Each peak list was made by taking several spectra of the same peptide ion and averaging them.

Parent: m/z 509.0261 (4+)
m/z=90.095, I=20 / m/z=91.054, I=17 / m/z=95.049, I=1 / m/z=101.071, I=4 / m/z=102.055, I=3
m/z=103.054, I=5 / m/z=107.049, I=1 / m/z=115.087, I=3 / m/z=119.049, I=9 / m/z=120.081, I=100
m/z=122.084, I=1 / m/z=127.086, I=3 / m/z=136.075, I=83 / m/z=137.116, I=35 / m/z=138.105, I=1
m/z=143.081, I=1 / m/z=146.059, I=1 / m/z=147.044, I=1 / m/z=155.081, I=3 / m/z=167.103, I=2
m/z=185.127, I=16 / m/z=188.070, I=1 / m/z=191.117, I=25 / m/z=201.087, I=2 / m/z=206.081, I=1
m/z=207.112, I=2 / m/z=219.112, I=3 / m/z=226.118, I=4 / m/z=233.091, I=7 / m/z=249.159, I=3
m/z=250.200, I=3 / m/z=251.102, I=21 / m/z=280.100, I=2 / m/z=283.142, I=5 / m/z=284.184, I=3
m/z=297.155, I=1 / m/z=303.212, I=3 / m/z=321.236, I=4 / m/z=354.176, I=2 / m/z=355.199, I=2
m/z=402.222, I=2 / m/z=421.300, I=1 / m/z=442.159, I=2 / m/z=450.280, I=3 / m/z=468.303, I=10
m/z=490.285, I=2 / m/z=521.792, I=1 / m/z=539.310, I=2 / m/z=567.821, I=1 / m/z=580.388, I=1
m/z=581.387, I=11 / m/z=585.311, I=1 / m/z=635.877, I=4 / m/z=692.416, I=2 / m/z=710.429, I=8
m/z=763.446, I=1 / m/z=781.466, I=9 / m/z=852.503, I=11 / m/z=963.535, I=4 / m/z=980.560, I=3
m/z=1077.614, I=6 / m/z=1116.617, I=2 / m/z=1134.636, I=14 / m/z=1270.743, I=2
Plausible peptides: {"AFYDYLK[Label:13C(6)15N(2)]GPQAAEIFK[Label:13C(6)15N(2)]R": 0.60}
What each peak is:
120.081 immonium F
136.075 immonium Y
191.117 a2
283.142 internal GPQ
226.118 internal PQ
101.071 immonium Q
155.081 internal GP
219.112 b2
115.087 internal AA-28
127.086 internal GP-28
284.184 internal FK[Label:13C(6)15N(2)]
250.200 internal LK[Label:13C(6)15N(2)]
102.055 immonium E
442.159 internal YDY
354.176 a3
201.087 internal AE
143.081 internal AA
297.155 internal PQA

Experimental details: The sample was taken from Escherichia coli. The fragmentation method was HCD.